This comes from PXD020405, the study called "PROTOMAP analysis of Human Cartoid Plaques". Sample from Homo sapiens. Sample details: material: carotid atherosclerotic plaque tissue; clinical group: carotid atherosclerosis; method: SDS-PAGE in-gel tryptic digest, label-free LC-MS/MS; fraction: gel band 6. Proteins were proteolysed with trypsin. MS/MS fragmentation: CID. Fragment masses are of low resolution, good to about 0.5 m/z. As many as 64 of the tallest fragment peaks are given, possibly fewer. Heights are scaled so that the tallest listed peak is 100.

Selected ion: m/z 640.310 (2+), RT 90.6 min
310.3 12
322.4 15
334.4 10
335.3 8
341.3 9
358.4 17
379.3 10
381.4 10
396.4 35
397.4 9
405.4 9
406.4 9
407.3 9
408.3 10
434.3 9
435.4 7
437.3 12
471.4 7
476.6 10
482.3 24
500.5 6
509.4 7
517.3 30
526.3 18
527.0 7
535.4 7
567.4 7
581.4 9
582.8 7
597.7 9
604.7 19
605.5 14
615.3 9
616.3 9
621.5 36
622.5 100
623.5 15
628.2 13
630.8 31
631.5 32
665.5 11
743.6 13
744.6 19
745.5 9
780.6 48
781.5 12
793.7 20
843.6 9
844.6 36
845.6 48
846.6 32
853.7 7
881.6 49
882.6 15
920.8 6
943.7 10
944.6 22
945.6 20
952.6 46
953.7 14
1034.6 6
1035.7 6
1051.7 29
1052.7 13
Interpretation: EVVATDDLDFR
Chance of being right: 0.99
Mods: none
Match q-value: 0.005
Source protein: Adipocyte enhancer-binding protein 1 (AEBP1, Q8IUX7)
Organism: Homo sapiens
Termini: one end was not made by the enzyme
Order not fixed by the main ion series: E1-V2, D7-L8, F10-R11
Peak identities: 322.4 [y2+], 437.3 [y3+], 665.5 [y5+], 780.6 [y6+], 881.6 [y7+], 952.6 [y8+], 1051.7 [y9+], 500.5 [b5+], 843.6 [b8+], 1034.6 [y9-NH3+], 310.3 [b3-H2O+], 381.4 [b4-H2O+], 631.5 [p-H2O++], 781.5 [y6+ isotope], 882.6 [y7+ isotope], 953.7 [y8+ isotope], 1052.7 [y9+ isotope]